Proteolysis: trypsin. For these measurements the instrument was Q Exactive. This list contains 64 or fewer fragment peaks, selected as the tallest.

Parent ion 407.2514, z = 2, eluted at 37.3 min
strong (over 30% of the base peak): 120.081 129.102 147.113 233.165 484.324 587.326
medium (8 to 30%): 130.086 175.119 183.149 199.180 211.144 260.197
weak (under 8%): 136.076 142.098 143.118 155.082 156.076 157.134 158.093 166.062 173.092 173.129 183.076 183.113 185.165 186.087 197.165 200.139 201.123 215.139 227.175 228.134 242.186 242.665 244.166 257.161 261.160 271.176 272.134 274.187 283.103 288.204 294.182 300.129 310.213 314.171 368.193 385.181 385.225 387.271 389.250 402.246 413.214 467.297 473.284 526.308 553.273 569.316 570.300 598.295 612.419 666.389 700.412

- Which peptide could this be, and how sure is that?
  LINANLR, 0.99

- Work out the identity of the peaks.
  158.09	y1-NH3+
175.12	y1+
199.18	a2+
227.18	b2+
271.18	y2-NH3+
288.20	y2+
300.13	int(NAN)
402.25	y3+
413.21	int(INAN)
473.28	y4+
570.30	y5-NH3+
587.33	y5+
700.41	y6+

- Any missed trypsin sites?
  Zero missed sites.

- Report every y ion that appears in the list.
  y1, y2, y3, y4, y5 and y6.

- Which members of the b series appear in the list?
  b2.